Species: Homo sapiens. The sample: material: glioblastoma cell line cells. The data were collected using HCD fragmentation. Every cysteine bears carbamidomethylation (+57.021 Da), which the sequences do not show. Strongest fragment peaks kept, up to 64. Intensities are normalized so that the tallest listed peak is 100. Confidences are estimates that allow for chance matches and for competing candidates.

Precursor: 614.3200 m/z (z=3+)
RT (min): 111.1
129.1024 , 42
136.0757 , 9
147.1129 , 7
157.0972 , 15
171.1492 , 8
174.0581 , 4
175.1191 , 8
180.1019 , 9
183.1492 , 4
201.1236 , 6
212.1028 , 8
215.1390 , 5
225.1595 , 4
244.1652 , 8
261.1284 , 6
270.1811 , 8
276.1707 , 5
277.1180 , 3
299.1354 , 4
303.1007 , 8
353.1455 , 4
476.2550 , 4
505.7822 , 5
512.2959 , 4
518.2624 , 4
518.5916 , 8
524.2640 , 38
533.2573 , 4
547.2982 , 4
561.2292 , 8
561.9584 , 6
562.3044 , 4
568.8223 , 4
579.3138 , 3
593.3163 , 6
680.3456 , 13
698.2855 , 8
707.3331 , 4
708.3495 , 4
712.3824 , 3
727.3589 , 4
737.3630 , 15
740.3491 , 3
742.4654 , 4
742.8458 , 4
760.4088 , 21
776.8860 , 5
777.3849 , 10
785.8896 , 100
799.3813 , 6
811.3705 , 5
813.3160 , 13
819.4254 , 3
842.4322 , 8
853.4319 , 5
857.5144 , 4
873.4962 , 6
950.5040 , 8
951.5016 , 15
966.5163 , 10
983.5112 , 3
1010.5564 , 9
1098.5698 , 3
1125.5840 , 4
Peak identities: 175.12 is y1 +R, 512.30 is y4 +HIS, 760.41 is y6 +FT, 873.50 is y7 +I, 1010.56 is y8 +H, 505.78 is y8^2, 1125.58 is y9 +D, 680.35 is y11^2 +SF, 737.36 is y12^2 +N, 785.89 is y13^2 +P, 524.26 is y13^3, 842.43 is y14^2 +I, 561.96 is y14^3, 157.10 is b2 +GV, 270.18 is b3 +I, 776.89 is y13-H2O^2, 777.38 is y13-NH3^2, 129.10 is a2, 201.12 is int(IS), 212.10 is int(PN), 299.14 is int(PNS), 561.23 is int(PNSFD), 698.29 is int(PNSFDH)
Candidate peptides:
* GVIPNSFDHIFTHISR at M+1 (confidence 90%)
PTMs: none
Chemical formula: C84H126N24O23
Calculated monoisotopic mass: 1838.9428 Da
Share of listed intensity explained: 60%
Bonds covered: 10 of 15
Protein match: Kinesin-like protein KIF3B (KIF3B, O15066)
Residues: 117-132
Taxon: Homo sapiens